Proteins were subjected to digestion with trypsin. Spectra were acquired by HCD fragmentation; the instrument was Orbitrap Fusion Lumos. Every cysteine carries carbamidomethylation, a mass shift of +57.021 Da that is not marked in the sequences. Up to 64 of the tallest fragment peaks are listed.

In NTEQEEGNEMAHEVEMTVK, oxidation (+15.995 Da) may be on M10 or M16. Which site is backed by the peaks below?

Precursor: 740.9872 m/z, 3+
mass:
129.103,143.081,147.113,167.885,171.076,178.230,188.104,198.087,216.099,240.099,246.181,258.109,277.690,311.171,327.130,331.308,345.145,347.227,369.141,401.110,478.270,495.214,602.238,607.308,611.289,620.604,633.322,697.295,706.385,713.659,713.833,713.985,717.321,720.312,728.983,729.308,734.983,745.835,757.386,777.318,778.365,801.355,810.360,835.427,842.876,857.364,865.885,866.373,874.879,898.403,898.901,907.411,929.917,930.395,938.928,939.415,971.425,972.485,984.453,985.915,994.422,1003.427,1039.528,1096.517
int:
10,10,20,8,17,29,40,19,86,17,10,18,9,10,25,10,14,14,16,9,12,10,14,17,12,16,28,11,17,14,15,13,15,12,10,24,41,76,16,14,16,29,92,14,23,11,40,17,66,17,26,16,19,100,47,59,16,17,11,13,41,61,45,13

The signal assigned to y5 at 607.308, y6 at 706.385 and y8 at 972.485 is compatible with M10 and not with M16. It is on M10, making the peptide NTEQEEGNEM(ox)AHEVEMTVK.

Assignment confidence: 0.99
Fragment assignments: y1 (147.113), y2 (246.181), y3 (347.227), y4 (478.270), y5 (607.308), y6 (706.385), y7 (835.427), y8 (972.485), y12^2 (717.321), y13^2 (745.835), y14^2 (810.360), y15^2 (874.879), y17^2 (1003.427), b2 (216.099), b3 (345.145), b5 (602.238), y1-H2O (129.103), y13-CH4SO^2 (713.833), y14-H2O^2 (801.355), y15-CH4SO^2 (842.876), y15-H2O^2 (865.885), y15-NH3^2 (866.373), y16-H2O^2 (929.917), y16-NH3^2 (930.395), y17-CH4SO^2 (971.425), y17-H2O^2 (994.422), b2-H2O (198.087), b3-H2O (327.130), a2 (188.104), precursor-H2O^3 (734.983), internal EQ-H2O (240.099), internal EQ (258.109)